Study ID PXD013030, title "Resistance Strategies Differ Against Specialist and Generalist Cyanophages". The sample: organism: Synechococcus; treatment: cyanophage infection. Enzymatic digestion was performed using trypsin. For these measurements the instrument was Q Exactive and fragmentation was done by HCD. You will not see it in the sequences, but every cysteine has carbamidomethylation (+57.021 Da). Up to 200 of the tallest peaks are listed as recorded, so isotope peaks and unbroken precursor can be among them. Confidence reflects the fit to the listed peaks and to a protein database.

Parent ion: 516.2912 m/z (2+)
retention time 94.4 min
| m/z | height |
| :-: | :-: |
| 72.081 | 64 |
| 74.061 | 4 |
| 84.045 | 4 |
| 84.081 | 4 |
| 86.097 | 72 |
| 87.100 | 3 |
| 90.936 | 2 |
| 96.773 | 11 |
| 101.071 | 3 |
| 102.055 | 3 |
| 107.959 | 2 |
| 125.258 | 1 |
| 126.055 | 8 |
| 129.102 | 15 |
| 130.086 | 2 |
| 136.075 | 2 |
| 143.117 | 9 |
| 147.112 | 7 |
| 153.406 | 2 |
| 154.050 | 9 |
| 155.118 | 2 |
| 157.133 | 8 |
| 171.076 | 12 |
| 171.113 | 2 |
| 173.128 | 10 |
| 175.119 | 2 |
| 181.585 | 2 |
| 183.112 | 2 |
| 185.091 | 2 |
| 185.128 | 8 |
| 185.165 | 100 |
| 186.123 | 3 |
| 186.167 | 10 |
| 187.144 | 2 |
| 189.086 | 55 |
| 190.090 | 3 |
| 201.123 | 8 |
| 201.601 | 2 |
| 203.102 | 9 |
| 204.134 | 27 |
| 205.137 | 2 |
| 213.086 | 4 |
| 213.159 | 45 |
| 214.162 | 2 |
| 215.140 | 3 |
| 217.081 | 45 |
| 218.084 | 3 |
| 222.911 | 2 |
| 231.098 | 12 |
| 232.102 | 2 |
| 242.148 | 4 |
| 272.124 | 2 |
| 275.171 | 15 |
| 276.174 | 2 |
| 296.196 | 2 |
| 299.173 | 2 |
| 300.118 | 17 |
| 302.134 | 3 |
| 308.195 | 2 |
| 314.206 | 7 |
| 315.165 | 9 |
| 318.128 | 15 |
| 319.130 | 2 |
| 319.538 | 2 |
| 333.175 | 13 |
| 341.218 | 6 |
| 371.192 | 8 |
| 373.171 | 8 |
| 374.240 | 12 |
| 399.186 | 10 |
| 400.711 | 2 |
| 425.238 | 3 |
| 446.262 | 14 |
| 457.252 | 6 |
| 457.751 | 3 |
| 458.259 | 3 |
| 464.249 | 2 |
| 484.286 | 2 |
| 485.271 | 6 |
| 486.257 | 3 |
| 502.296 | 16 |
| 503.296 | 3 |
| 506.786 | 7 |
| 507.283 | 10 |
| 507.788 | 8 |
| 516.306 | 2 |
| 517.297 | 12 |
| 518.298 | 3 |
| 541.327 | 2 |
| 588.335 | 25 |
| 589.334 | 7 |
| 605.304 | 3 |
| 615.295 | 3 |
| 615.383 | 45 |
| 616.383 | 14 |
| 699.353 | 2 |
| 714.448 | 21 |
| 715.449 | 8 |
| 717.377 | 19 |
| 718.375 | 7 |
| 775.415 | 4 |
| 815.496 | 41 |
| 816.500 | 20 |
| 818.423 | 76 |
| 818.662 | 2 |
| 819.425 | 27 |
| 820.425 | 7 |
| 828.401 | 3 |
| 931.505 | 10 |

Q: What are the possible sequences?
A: SETVLQVAGK
Confidence: firm, 99%

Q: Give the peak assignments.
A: V immonium = 72.081, T immonium = 74.061, E-H2O immonium = 84.045, K-NH3 immonium = 84.081, L/I immonium = 86.097, L/I immonium isotope = 87.100, Q immonium = 101.071, E immonium = 102.055, y1-H2O = 129.102, y1-NH3 = 130.086, internal VA-CO = 143.117, y1 = 147.112, internal VA = 171.113, internal TV-CO = 173.128, internal TV-H2O = 183.112, internal VL-CO = 185.165, y2-H2O = 186.123, internal VL-CO isotope = 186.167, a2 = 189.086, a2 isotope = 190.090, internal TV = 201.123, internal ET-CO = 203.102, y2 = 204.134, y2 isotope = 205.137, internal ET-H2O = 213.086, internal VL = 213.159, internal VL isotope = 214.162, b2 = 217.081, b2 isotope = 218.084, internal ET = 231.098, internal ET isotope = 232.102, internal LQ = 242.148, y3 = 275.171, y3 isotope = 276.174, internal TVL-H2O = 296.196, internal QVA = 299.173, b3-H2O = 300.118, y6++ = 308.195, internal TVL = 314.206, b3 = 318.128, b3 isotope = 319.130, internal VLQ = 341.218, y4 = 374.240, b4-H2O = 399.186, y5-NH3 = 485.271, y5 = 502.296, y5 isotope = 503.296, precursor-H2O++ = 507.283, precursor-H2O++ isotope = 507.788, y6 = 615.383, y6 isotope = 616.383, y7 = 714.448, y7 isotope = 715.449, y8 = 815.496, y8 isotope = 816.500